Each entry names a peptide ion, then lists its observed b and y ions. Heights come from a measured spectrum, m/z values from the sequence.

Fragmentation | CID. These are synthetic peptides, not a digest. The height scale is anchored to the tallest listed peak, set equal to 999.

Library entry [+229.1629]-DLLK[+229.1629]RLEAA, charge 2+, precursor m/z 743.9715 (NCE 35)
345.197	80	b1
458.281	30	b2
464.815	10	b4(2+)
515.335	10	y7(2+)
542.866	70	b5(2+)
559.320	30	y5
571.877	999	y8(2+)
599.408	50	b6(2+)
663.929	400	b7(2+)
699.448	110	b8(2+)
916.578	30	y6
928.623	20	b4
1029.662	30	y7
1142.746	80	y8

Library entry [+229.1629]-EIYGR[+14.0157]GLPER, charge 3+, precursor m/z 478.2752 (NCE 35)
175.119	140	y1
359.213	30	b1
401.214	50	y3
431.753	40	b5(2+)
460.264	40	b6(2+)
472.297	110	b2
514.298	20	y4
516.806	110	b7(2+)
537.806	70	y9(2+)
565.332	50	b8(2+)
571.320	80	y5
629.853	999	b9(2+)
635.360	20	b3
692.382	30	b4

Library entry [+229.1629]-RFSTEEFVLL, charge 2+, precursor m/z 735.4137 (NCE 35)
344.254	385	y3
490.256	120	b6(2+)
491.323	999	y4
563.790	96	b7(2+)
613.324	180	b8(2+)
669.866	156	b9(2+)
1126.573	24	b7
1225.641	24	b8

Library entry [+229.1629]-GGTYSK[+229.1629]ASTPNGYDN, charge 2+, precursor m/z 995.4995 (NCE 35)
445.261	10	b3
562.329	40	b7(2+)
605.845	60	b8(2+)
608.324	30	b4
648.325	20	y10(2+)
656.369	110	b9(2+)
679.268	130	y6
695.356	30	b5
761.917	140	b11(2+)
780.316	20	y7
790.428	70	b12(2+)
823.897	10	y13(2+)
852.407	10	y14(2+)
867.348	30	y8
871.959	190	b13(2+)
929.473	999	b14(2+)
938.385	160	y9
1052.614	60	b6
1123.651	70	b7
1210.683	70	b8
1295.643	20	y10
1311.731	140	b9

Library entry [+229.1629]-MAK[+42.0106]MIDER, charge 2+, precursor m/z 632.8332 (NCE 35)
304.162	799	y2
361.211	40	b1
419.188	10	y3
432.248	30	b2
602.353	180	b3
663.313	20	y5
733.394	120	b4
833.419	30	y6
846.478	80	b5
904.456	60	y7
961.505	999	b6
1090.547	60	b7

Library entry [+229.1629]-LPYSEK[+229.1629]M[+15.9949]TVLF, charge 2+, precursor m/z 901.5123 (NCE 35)
343.254	390	b1
492.293	10	y6(2+)
556.815	10	y7(2+)
588.855	90	b6(2+)
603.370	40	b3
626.322	20	y5
662.373	70	b7(2+)
681.862	100	y9(2+)
690.402	40	b4
712.897	140	b8(2+)
730.389	699	y10(2+)
762.431	999	b9(2+)
819.445	699	b5
983.580	70	y6
1112.622	20	y7
1176.703	20	b6
1199.654	40	y8
1362.718	10	y9
1459.770	470	y10

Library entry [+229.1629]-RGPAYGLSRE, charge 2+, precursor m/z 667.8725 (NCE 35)
304.162	10	y2
386.271	100	b1
391.194	20	y3
398.203	10	y7(2+)
416.237	20	b6(2+)
443.293	20	b2
446.730	10	y8(2+)
472.779	40	b7(2+)
475.241	20	y9(2+)
516.295	50	b8(2+)
540.346	10	b3
561.299	30	y5
594.346	999	b9(2+)
611.383	180	b4
724.362	30	y6
774.446	20	b5
795.400	10	y7
831.467	20	b6
892.452	70	y8
944.552	30	b7
949.474	310	y9
1031.583	20	b8

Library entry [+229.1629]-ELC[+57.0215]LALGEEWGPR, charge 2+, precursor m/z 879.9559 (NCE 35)
272.172	42	y2
329.193	69	y3
359.213	389	b1
472.297	264	b2
507.754	42	y9(2+)
515.273	749	y4
632.328	527	b3
644.315	444	y5
700.853	55	y12(2+)
745.412	486	b4
773.358	180	y6
816.449	999	b5
830.379	721	y7
929.533	486	b6
943.463	527	y8
986.554	208	b7
1014.500	569	y9
1115.597	430	b8
1127.584	319	y10
1244.639	555	b9
1287.615	416	y11
1400.699	430	y12
1430.719	97	b10
1487.740	125	b11
1584.793	42	b12

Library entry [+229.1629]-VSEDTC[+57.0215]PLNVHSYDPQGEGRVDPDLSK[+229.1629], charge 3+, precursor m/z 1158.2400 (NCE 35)
376.276	20	y1
463.308	20	y2
545.313	20	b3
576.392	210	y3
608.348	40	y9(2+)
660.340	120	b4
691.419	10	y4
701.380	20	y11(2+)
741.366	20	b11(2+)
761.388	20	b5
784.882	10	b12(2+)
788.472	589	y5
813.936	999	y13(2+)
871.450	10	y14(2+)
903.498	40	y6
921.419	60	b6
923.928	40	b14(2+)
996.497	40	y16(2+)
1002.567	10	y7
1064.994	60	b17(2+)
1114.561	50	y18(2+)
1131.555	40	b8
1171.582	10	y19(2+)
1215.689	20	y9
1245.598	60	b9
1276.651	20	y21(2+)
1285.611	20	b21(2+)
1343.124	559	b22(2+)
1344.667	290	b10
1356.666	10	y22(2+)
1401.754	10	y11
1407.190	100	y23(2+)
1449.164	130	b24(2+)
1464.703	20	y24(2+)
1481.726	40	b11
1568.758	20	b12
1572.741	20	y26(2+)
1626.865	100	y13
1846.848	340	b14